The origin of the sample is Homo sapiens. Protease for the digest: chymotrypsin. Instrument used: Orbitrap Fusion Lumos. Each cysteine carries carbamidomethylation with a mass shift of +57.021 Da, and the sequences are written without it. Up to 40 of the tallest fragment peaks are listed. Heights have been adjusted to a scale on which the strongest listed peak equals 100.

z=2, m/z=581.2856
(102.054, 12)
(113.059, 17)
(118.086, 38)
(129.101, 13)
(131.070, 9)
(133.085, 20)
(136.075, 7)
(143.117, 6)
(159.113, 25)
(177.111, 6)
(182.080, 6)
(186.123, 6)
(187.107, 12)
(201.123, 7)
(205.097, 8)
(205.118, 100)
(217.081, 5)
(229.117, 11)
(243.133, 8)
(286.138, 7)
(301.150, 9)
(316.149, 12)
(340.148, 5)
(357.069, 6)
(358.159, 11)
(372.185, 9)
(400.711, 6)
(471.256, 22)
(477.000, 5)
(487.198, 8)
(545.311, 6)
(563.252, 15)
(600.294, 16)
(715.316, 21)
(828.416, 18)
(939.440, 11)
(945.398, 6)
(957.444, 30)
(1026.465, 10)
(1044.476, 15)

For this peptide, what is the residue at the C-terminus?
V = valine.

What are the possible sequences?
GKDAVEDLESV [near certain, 99%]

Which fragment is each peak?
y1 118.086, y2 205.118, b2 186.123, b3 301.150, b4 372.185, b5 471.256, b6 600.294, b7 715.316, b8 828.416, b9 957.444, b10 1044.476, y2-H2O 187.107, y3-H2O 316.149, b9-H2O 939.440, b10-H2O 1026.465, internal-VE-CO 201.123, internal-ES 217.081, internal-VE 229.117, internal-LE 243.133, internal-DAV 286.138, internal-EDL-H2O 340.148, internal-EDL 358.159, internal-EDLE 487.198, imm(E) 102.054

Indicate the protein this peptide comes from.
Dermcidin (DCD, P81605), residues 84 to 94.

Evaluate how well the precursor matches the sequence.
Using the theoretical m/z of 581.2853, one obtains an error of +0.5 ppm.

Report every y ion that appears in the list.
y1 and y2.